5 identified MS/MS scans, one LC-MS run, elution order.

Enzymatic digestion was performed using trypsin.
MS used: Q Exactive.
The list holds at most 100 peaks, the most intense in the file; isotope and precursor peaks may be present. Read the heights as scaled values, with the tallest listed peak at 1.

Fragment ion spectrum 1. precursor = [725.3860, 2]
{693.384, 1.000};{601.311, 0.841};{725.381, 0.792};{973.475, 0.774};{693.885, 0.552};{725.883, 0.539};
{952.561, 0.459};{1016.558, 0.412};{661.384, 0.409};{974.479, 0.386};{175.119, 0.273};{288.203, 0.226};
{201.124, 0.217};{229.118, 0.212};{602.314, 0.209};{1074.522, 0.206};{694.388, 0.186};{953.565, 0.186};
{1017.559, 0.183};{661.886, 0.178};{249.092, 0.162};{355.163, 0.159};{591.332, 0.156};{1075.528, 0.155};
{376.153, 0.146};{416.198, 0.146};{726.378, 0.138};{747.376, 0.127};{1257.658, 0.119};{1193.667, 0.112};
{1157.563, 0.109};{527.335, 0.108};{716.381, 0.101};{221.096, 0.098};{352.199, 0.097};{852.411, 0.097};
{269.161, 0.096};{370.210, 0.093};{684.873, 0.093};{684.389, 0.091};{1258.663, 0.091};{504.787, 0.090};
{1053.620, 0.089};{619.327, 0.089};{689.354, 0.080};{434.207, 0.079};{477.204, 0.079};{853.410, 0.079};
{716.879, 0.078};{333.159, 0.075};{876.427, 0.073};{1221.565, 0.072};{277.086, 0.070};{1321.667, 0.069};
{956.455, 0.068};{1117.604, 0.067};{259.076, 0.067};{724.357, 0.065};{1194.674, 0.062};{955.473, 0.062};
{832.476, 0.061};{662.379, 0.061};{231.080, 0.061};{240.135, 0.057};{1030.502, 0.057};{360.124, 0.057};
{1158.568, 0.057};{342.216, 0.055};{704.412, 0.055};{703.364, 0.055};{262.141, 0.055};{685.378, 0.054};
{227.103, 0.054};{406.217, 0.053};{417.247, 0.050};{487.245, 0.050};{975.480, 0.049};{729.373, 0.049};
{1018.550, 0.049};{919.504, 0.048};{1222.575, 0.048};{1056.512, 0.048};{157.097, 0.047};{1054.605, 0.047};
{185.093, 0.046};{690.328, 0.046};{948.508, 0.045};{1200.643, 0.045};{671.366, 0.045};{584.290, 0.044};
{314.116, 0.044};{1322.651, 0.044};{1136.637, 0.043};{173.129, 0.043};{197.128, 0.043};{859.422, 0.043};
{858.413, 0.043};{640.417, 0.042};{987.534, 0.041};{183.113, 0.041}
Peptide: KGM(ox)TPSQIGVM(ox)LR (prob. 99%)
Matched intensity: 46%; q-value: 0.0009
Annotation: [(175.119, "y1"), (288.203, "y2"), (591.332, "y5"), (704.412, "y6"), (832.476, "y7"), (919.504, "y8"), (1016.558, "y9"), (1117.604, "y10"), (1321.667, "y12"), (333.159, "b3"), (434.207, "b4"), (527.335, "y5-CH4SO"), (640.417, "y6-CH4SO"), (952.561, "y9-CH4SO"), (1200.643, "y11-CH4SO"), (1257.658, "y12-CH4SO"), (269.161, "b3-CH4SO"), (370.210, "b4-CH4SO"), (416.198, "b4-H2O"), (693.384, "precursor-CH4SO 2+"), (716.381, "precursor-H2O 2+"), (725.381, "precursor 2+"), (693.885, "precursor-CH4SO 2+ 13C"), (694.388, "precursor-CH4SO 2+ 13C2"), (716.879, "precursor-H2O 2+ 13C"), (725.883, "precursor 2+ 13C"), (726.378, "precursor 2+ 13C2"), (953.565, "y9-CH4SO 13C"), (1017.559, "y9 13C"), (1258.663, "y12-CH4SO 13C")]

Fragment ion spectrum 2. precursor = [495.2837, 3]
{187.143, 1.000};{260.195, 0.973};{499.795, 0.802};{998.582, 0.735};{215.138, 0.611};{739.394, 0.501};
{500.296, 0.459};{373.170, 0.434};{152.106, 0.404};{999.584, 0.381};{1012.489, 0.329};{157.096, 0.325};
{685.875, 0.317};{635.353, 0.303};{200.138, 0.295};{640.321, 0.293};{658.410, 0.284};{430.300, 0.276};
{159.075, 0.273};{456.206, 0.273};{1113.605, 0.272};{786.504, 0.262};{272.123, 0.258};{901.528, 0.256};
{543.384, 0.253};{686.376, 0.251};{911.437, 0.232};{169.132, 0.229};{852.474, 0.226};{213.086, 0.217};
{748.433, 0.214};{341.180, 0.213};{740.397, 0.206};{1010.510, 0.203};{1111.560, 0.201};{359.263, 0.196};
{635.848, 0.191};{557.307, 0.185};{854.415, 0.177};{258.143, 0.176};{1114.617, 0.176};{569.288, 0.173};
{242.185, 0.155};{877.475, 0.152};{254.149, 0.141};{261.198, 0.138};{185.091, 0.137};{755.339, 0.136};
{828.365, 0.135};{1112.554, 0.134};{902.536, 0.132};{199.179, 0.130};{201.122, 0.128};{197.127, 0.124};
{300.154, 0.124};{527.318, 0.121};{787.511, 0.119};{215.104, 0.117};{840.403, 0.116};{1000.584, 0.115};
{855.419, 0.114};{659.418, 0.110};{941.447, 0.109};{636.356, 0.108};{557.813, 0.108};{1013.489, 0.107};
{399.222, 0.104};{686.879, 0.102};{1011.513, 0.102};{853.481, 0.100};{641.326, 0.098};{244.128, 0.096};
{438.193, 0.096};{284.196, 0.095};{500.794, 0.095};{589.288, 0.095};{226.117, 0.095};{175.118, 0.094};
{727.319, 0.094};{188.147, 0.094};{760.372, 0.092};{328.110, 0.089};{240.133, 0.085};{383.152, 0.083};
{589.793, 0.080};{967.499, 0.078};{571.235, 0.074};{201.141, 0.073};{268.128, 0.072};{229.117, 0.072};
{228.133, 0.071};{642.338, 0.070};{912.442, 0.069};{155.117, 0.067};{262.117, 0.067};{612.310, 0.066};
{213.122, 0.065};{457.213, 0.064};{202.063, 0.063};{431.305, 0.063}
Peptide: LTGVDPDKDIAVLK (prob. 99%)
Matched intensity: 67%; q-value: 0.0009
Annotation: [(260.195, "y2"), (359.263, "y3"), (430.300, "y4"), (543.384, "y5"), (658.410, "y6"), (786.504, "y7"), (901.528, "y8"), (998.582, "y9"), (499.795, "y9 2+"), (1113.605, "y10"), (557.307, "y10 2+"), (635.353, "y12 2+"), (685.875, "y13 2+"), (215.138, "b2"), (941.447, "b9"), (242.185, "y2-H2O"), (197.127, "b2-H2O"), (254.149, "b3-H2O"), (187.143, "a2"), (157.096, "internal-GV"), (159.075, "internal-TG"), (185.091, "internal-DP-CO"), (201.122, "internal-DI-CO"), (213.086, "internal-DP"), (229.117, "internal-DI"), (240.133, "internal-TGV-H2O"), (244.128, "internal-DK"), (258.143, "internal-TGV"), (272.123, "internal-GVD"), (284.196, "internal-IAV"), (300.154, "internal-DIA"), (328.110, "internal-DPD"), (341.180, "internal-PDK"), (373.170, "internal-TGVD"), (399.222, "internal-DIAV"), (456.206, "internal-DPDK"), (569.288, "internal-PDKDI"), (188.147, "a2 13C"), (261.198, "y2 13C"), (431.305, "y4 13C"), (457.213, "internal-DPDK 13C"), (500.296, "y9 2+ 13C"), (500.794, "y9 2+ 13C2"), (557.813, "y10 2+ 13C"), (635.848, "y12 2+ 13C"), (636.356, "y12 2+ 13C2"), (659.418, "y6 13C"), (686.376, "y13 2+ 13C"), (686.879, "y13 2+ 13C2"), (787.511, "y7 13C"), (902.536, "y8 13C"), (999.584, "y9 13C"), (1000.584, "y9 13C2"), (1114.617, "y10 13C")]

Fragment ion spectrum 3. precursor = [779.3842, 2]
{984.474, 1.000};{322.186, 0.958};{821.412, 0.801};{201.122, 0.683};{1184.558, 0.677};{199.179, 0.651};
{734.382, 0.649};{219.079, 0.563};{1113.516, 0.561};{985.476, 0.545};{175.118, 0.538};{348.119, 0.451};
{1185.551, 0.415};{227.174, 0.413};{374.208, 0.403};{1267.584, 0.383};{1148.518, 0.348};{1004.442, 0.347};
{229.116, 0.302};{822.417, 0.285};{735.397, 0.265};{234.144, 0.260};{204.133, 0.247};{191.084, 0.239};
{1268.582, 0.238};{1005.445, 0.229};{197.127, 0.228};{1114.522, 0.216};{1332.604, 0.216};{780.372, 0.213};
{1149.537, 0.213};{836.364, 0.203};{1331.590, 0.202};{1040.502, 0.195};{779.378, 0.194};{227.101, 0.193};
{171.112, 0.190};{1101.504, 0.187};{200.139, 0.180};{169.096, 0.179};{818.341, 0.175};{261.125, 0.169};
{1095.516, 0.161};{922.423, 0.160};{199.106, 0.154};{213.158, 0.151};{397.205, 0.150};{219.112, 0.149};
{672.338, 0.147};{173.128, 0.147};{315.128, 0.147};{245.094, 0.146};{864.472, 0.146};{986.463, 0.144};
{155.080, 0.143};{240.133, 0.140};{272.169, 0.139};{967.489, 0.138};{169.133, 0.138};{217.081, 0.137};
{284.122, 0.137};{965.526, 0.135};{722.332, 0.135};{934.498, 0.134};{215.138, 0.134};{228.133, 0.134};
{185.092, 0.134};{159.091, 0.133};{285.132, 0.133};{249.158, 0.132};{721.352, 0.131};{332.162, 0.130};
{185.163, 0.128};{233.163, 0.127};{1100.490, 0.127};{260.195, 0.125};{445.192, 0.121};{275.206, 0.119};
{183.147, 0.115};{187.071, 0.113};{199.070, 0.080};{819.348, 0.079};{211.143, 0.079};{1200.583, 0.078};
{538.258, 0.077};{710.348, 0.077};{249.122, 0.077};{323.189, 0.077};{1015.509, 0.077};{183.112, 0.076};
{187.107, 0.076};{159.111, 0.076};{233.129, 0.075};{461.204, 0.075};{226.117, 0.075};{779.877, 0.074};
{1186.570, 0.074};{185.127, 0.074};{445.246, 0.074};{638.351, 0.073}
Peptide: LIM(ox)AEYSPVTDFR (prob. 99%)
Matched intensity: 47%; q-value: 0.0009
Annotation: [(175.118, "y1"), (322.186, "y2"), (538.258, "y4"), (734.382, "y6"), (821.412, "y7"), (984.474, "y8"), (1113.516, "y9"), (1184.558, "y10"), (1331.590, "y11"), (227.174, "b2"), (374.208, "b3"), (445.246, "b4"), (1095.516, "y9-H2O"), (1267.584, "y11-CH4SO"), (199.179, "a2"), (779.378, "precursor 2+"), (332.162, "internal-IM(ox)A"), (348.119, "internal-M(ox)AE"), (461.204, "internal-IM(ox)AE"), (323.189, "y2 13C"), (779.877, "precursor 2+ 13C"), (822.417, "y7 13C"), (985.476, "y8 13C"), (1114.522, "y9 13C"), (1185.551, "y10 13C"), (1268.582, "y11-CH4SO 13C"), (1332.604, "y11 13C")]

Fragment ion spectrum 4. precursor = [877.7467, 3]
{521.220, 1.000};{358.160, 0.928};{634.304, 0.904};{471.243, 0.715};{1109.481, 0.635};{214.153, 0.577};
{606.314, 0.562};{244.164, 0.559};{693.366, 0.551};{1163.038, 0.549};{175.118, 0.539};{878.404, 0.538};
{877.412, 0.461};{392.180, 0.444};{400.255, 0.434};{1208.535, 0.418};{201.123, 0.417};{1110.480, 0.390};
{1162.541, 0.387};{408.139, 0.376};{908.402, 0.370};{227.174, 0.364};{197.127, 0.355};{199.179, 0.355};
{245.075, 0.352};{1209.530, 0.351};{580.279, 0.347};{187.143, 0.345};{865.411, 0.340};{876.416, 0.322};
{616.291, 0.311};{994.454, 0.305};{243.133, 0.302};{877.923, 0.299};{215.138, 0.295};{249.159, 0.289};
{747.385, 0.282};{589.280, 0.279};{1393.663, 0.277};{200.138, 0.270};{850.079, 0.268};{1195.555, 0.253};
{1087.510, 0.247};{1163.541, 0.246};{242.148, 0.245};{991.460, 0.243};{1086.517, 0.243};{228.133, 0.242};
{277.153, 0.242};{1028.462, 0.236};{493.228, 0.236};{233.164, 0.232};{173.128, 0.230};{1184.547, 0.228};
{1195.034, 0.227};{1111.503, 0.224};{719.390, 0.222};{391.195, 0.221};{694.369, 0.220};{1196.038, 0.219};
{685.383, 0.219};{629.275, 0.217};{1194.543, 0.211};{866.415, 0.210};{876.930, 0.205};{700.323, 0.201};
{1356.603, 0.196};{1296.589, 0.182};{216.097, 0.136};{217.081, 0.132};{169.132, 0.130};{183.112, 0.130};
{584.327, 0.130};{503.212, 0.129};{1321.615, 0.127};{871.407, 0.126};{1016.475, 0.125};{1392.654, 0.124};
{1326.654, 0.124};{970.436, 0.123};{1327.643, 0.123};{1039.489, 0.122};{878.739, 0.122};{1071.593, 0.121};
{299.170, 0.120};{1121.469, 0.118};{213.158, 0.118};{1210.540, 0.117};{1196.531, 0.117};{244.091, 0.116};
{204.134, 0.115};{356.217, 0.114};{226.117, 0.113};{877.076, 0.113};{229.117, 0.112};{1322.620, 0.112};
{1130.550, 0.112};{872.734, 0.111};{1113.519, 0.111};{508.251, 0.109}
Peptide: LGTEGAYPPYNFLNDAGEVDGFER (prob. 90%)
Matched intensity: 11%; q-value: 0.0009
Annotation: [(175.118, "y1"), (226.117, "y3 2+"), (508.251, "y4"), (908.402, "y8"), (1208.535, "y11"), (1321.615, "y12"), (970.436, "y17 2+"), (1087.510, "y19 2+"), (244.164, "a3"), (1209.530, "y11 13C"), (1210.540, "y11 13C2"), (1322.620, "y12 13C")]

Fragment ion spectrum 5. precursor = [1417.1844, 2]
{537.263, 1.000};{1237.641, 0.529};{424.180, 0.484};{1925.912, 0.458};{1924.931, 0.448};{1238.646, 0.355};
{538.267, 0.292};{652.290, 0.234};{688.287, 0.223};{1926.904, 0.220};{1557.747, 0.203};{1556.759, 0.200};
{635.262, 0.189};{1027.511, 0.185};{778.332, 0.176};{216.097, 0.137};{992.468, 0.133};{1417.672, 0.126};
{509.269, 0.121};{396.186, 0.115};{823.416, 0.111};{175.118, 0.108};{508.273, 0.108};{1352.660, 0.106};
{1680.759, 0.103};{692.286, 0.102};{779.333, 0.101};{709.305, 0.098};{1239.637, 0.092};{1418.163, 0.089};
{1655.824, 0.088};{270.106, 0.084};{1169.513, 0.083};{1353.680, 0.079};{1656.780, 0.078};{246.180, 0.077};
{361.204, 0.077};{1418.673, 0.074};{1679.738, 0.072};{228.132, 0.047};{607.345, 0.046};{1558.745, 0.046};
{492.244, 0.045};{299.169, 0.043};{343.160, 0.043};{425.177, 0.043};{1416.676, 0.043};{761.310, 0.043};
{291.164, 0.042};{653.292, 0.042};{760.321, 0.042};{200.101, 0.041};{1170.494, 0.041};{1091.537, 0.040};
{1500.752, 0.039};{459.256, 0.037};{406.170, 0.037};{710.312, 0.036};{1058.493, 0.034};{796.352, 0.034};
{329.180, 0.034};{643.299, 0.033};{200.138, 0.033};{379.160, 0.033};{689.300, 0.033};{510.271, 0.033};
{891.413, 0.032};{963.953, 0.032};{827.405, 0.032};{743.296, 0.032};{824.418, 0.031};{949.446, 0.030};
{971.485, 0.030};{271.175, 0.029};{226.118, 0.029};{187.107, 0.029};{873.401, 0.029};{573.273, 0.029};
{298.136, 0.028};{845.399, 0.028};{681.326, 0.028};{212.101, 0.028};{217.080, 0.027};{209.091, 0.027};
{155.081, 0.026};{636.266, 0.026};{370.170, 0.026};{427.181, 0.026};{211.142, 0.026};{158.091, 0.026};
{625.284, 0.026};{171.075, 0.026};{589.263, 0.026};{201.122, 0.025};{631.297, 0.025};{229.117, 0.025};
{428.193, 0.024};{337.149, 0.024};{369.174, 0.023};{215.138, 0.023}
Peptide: (pyro)-QPTNLDGSLPGDVGFDPLGFSEVFDVK (prob. 99%)
Matched intensity: 64%; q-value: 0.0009
Annotation: [(246.180, "y2"), (361.204, "y3"), (508.273, "y4"), (607.345, "y5"), (823.416, "y7"), (1027.511, "y9"), (1237.641, "y11"), (1352.660, "y12"), (1556.759, "y14"), (1655.824, "y15"), (1924.931, "y18"), (1091.537, "y21 2+"), (209.091, "b2"), (424.180, "b4"), (537.263, "b5"), (652.290, "b6"), (709.305, "b7"), (796.352, "b8"), (406.170, "b4-H2O"), (635.262, "b6-NH3"), (692.286, "b7-NH3"), (778.332, "b8-H2O"), (891.413, "b9-H2O"), (396.186, "a4"), (509.269, "a5"), (155.081, "internal-PG"), (200.138, "internal-NL-CO"), (201.122, "internal-SL"), (211.142, "internal-LP"), (216.097, "internal-TN"), (217.080, "internal-SE"), (228.132, "internal-NL"), (229.117, "internal-LD"), (270.106, "internal-PGD"), (329.180, "internal-TNL"), (343.160, "internal-NLD"), (369.174, "internal-PGDV"), (510.271, "a5 13C"), (538.267, "b5 13C"), (636.266, "b6-NH3 13C"), (653.292, "b6 13C"), (710.312, "b7 13C"), (779.333, "b8-H2O 13C"), (824.418, "y7 13C"), (1238.646, "y11 13C")]